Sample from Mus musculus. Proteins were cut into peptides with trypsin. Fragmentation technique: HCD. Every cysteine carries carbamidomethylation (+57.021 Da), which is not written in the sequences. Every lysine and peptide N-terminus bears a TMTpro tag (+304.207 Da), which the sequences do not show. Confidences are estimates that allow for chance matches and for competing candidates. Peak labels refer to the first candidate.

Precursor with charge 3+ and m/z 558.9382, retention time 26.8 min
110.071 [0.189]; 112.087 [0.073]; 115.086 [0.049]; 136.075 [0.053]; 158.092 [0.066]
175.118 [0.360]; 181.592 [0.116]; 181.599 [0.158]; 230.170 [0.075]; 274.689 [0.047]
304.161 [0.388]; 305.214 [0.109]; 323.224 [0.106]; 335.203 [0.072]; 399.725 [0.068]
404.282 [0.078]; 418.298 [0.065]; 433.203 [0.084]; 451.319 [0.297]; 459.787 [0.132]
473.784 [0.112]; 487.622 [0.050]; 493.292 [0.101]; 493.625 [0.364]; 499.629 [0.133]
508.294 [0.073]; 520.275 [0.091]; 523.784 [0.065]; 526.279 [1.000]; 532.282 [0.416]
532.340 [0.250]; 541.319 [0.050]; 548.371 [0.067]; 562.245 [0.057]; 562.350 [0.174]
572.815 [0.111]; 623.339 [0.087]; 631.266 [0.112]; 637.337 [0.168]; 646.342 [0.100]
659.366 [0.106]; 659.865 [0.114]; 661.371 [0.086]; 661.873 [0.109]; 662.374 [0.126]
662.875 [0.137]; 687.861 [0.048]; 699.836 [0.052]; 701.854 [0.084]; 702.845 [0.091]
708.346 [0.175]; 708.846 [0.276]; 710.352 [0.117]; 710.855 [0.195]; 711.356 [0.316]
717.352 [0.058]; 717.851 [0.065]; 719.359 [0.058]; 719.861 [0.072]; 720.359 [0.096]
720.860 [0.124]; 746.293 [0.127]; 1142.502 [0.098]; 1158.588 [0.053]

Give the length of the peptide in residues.
It contains 11 residues.

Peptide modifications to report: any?
Yes, namely phosphorylation on S7.

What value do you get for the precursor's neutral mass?
From (m/z − 1.00728) × 3 we get 1673.793 Da.

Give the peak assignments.
imm. R-NH3 112.087
y1-NH3 158.092
y1 175.118
y2 304.161
intact tag 305.214
b1 418.298
y3 433.203
b6++ 473.784
b7-H3PO4++ 508.294
p-H3PO4+++ 526.279
y4 562.245
b3 562.350
b8-H3PO4++ 572.815
y5-H3PO4 631.266
b9-H3PO4++ 637.337
b10-H3PO4++ 701.854
y6-H3PO4 746.293

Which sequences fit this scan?
ISGIRDS(+79.97)EEER
P(correct): 0.99
Runners-up: none found

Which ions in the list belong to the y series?
y1, y2, y3 and y4.

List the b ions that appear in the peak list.
b1, b3 and b6.

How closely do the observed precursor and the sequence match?
We calculate m/z 558.9388, so the error is -1.1 ppm.

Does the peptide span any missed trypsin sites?
After R5; 1 in total.